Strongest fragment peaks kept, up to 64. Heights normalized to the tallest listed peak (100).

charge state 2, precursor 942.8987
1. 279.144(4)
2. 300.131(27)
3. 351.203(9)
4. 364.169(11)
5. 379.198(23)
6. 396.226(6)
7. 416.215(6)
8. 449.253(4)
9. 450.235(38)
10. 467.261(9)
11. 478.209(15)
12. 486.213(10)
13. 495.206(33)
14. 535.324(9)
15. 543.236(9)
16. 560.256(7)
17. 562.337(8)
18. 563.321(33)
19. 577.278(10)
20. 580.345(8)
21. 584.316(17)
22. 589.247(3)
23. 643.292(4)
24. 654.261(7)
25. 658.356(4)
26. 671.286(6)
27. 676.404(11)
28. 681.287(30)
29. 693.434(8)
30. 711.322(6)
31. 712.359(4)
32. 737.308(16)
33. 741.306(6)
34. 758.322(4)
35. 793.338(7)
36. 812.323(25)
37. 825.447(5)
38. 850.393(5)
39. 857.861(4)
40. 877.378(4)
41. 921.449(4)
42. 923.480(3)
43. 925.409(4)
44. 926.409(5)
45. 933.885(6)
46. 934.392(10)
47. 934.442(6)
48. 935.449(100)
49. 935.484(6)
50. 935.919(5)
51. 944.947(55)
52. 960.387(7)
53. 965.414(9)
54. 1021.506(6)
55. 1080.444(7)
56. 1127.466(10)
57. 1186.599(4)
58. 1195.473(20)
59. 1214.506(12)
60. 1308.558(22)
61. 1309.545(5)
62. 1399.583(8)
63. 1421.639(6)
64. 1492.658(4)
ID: NGQWGQSSDIMWMC[+57.0215]GK
Confidence in the match: 0.99
Elemental formula: C79H117N23O25S3
Matched intensity: 30%
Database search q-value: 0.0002
Interpreted peaks:
* 300.13 = b3
* 364.17 = y3
* 486.21 = b4
* 495.21 = y4
* 543.24 = b5
* 643.29 = a6
* 654.26 = b6-NH3
* 671.29 = b6
* 681.29 = y5
* 741.31 = b7-NH3
* 758.32 = b7
* 793.34 = y13²⁺
* 812.32 = y6
* 925.41 = y7
* 933.89 = precursor-H2O²⁺
* 934.39 = precursor-NH3²⁺
* 960.39 = b9
* 1127.47 = y9
* 1214.51 = y10
* 1399.58 = y12

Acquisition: Sample: Adineta vaga. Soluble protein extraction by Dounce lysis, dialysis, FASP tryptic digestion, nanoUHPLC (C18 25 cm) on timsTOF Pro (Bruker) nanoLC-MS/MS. Sample conditions: material: whole animal soluble protein extract. Peptides were generated by digestion with trypsin. Spectra were acquired on timsTOF Pro.